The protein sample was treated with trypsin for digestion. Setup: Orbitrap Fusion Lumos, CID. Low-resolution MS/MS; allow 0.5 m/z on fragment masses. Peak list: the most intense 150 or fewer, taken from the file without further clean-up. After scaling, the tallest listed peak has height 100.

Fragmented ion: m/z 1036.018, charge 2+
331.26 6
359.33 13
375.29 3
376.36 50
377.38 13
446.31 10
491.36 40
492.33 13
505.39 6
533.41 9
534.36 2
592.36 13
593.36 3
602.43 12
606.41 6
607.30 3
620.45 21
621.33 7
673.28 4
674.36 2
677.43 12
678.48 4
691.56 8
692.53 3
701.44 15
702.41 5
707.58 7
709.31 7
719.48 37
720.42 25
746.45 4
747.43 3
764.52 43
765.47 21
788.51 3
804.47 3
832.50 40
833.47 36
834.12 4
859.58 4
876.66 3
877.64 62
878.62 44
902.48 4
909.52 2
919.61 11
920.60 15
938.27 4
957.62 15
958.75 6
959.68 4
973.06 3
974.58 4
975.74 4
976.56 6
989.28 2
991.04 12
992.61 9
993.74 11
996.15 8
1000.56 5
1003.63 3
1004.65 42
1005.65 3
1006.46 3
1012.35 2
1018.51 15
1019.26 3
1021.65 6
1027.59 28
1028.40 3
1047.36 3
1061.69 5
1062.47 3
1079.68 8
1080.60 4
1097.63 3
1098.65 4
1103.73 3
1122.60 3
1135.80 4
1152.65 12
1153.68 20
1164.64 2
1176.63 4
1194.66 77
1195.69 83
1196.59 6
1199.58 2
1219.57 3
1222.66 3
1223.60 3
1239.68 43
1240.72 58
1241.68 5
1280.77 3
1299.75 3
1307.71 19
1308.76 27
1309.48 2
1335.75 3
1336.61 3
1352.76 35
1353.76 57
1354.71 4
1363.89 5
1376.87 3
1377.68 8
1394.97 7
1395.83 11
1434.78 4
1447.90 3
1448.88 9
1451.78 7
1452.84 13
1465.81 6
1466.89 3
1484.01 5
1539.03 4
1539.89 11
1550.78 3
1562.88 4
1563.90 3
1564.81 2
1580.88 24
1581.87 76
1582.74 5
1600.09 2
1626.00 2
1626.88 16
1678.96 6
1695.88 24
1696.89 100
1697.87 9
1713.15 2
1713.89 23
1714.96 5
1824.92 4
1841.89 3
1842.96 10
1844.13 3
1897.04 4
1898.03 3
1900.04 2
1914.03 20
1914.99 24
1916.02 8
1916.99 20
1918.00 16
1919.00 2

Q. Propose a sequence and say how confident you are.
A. [TMT6plex]-ESSSVLSC[Carbamidomethyl]DISADDK[TMT6plex] (99%)

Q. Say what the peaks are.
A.
m/z 331.26: a(1)
m/z 359.33: b(1)
m/z 376.36: y(1)
m/z 377.38: y(1) iso1
m/z 446.31: b(2)
m/z 491.36: y(2)
m/z 492.33: y(2) iso1
m/z 505.39: a(3)
m/z 533.41: b(3)
m/z 534.36: b(3) iso1
m/z 592.36: a(4)
m/z 602.43: b(4)-H2O
m/z 606.41: y(3)
m/z 620.45: b(4)
m/z 621.33: b(4) iso1
m/z 677.43: y(4)
m/z 678.48: y(4) iso1
m/z 691.56: a(5)
m/z 701.44: b(5)-H2O
m/z 702.41: b(5)-H2O iso1
m/z 719.48: b(5)
m/z 746.45: y(5)-H2O
m/z 764.52: y(5)
m/z 765.47: y(5) iso1
m/z 832.50: b(6)
m/z 859.58: y(6)-H2O
m/z 877.64: y(6)
m/z 878.62: y(6) iso1
m/z 919.61: b(7)
m/z 974.58: y(7)-H2O
m/z 992.61: y(7)
m/z 1061.69: b(8)-H2O
m/z 1079.68: b(8)
m/z 1080.60: b(8) iso1
m/z 1152.65: y(8)
m/z 1176.63: b(9)-H2O
m/z 1194.66: b(9)
m/z 1222.66: y(9)-NH3
m/z 1239.68: y(9)
m/z 1307.71: b(10)
m/z 1335.75: y(10)-NH3
m/z 1336.61: y(10)-NH3 iso1
m/z 1352.76: y(10)
m/z 1434.78: y(11)-NH3
m/z 1451.78: y(11)
m/z 1465.81: b(12)
m/z 1466.89: b(12) iso1
m/z 1562.88: b(13)-H2O
m/z 1563.90: b(13)-H2O iso1
m/z 1580.88: b(13)
m/z 1695.88: b(14)

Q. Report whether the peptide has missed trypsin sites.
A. Zero.

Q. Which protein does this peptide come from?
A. Transducin-like enhancer protein 3 (TLE3, Q04726), residues 740 to 754.